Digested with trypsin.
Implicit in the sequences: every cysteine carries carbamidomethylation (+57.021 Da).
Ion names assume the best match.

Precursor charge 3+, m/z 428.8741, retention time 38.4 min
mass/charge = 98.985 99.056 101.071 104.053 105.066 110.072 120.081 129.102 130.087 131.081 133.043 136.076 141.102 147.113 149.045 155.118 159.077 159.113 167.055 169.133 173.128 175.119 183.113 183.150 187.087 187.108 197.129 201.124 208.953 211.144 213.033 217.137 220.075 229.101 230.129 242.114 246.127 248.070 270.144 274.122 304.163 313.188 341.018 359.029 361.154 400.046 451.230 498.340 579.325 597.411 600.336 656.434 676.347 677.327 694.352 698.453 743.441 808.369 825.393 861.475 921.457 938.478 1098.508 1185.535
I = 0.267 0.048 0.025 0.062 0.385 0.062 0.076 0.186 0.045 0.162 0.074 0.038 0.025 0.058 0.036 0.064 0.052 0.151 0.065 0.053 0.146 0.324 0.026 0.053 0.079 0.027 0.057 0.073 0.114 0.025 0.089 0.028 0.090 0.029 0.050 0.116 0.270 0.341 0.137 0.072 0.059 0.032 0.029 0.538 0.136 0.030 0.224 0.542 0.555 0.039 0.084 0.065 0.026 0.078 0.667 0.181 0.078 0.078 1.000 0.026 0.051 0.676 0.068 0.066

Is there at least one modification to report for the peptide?
Nope.

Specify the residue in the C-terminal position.
That is arginine (R).

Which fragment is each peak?
175.119 y1, 304.163 y2, 451.230 y3, 579.325 y4, 694.352 y5, 825.393 y6, 938.478 y7, 1098.508 y8, 1185.535 y9, 187.108 b2, 676.347 y5-H2O, 677.327 y5-NH3, 808.369 y6-NH3, 921.457 y7-NH3, 159.113 a2, 220.075 int(SC-CO), 246.127 int(CL-CO), 248.070 int(SC), 274.122 int(CL), 361.154 int(SCL), 104.053 imm(M), 120.081 imm(F), 133.043 imm(C(cam))

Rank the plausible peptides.
* VSCLMDKFER	confident

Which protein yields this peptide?
Vacuolar assembly/sorting protein D1D2-like protein (Q15EU1), residues 108 to 117.